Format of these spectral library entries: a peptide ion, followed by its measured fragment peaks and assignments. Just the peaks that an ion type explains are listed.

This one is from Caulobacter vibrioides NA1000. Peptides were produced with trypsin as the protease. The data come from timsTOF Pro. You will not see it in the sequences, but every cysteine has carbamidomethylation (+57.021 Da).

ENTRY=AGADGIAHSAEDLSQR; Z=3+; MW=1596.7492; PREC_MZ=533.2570
|质荷比|相对强度 (%)|归属|
|---|---|---|
|301.113|13|int(GADG)|
|390.208|18|y3|
|390.692|13|b9 2+|
|503.293|34|y4|
|548.262|34|y10-H2O 2+|
|557.268|29|y10 2+|
|604.802|8|y11-H2O 2+|
|618.313|25|y5|
|642.321|44|y12 2+|
|642.820|59|y12 2+ isotope|
|726.352|8|y14-H2O 2+|
|726.846|14|y14-NH3 2+|
|747.355|26|y6|
|755.363|16|y15-NH3 2+|
|763.865|57|y15 2+|
|764.362|61|y15 2+ isotope|
|818.406|28|y7|
|887.421|10|y8-H2O|
|905.431|100|y8|
|1042.492|97|y9|
|1226.619|27|y11|
|1380.657|36|y13-H2O|
|1398.662|100|y13|
|1469.691|30|y14|
Probability correct: 99%

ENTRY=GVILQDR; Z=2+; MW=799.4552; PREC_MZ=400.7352
|质荷比|相对强度 (%)|归属|
|---|---|---|
|242.151|4|int(LQ)|
|290.141|3|y2|
|418.202|35|y3|
|514.260|5|y4-NH3|
|531.289|85|y4|
|627.347|4|y5-NH3|
|644.374|100|y5|
Probability correct: 98%